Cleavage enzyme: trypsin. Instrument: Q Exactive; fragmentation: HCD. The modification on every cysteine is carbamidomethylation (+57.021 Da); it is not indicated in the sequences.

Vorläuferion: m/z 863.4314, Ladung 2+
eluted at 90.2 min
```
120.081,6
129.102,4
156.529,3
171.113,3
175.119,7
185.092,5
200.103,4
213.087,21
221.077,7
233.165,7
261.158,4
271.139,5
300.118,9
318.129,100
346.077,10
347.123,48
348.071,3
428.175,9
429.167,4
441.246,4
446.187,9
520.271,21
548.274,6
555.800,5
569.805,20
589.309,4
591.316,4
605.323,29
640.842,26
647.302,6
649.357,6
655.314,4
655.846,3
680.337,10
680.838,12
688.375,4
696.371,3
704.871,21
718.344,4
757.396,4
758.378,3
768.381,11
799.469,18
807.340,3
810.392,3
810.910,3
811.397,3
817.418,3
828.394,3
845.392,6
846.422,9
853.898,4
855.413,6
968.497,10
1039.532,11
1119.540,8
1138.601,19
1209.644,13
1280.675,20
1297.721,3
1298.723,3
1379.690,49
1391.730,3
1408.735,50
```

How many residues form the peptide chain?
Residue count: 16.

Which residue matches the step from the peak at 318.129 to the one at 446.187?
Difference 128.058, in line with glutamine (Q) (residue mass 128.059).

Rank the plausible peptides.
KQTCHISIAVAAQPDS - 0.99

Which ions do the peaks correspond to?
{"AV internal": 171.113, "PD-CO internal": 185.092, "AQ internal": 200.103, "PD internal": 213.087, "y2": 221.077, "AAQ internal": 271.139, "y3-H2O": 300.118, "y3": 318.129, "y4-H2O": 428.175, "y4": 446.187, "b9²⁺": 520.271, "b10²⁺": 569.805, "b11²⁺": 605.323, "b12²⁺": 640.842, "b13²⁺": 704.871, "b6": 768.381, "b15²⁺": 810.910, "b7": 855.413, "b8": 968.497, "b9": 1039.532, "b10": 1138.601, "b11": 1209.644, "b12": 1280.675, "b13": 1408.735}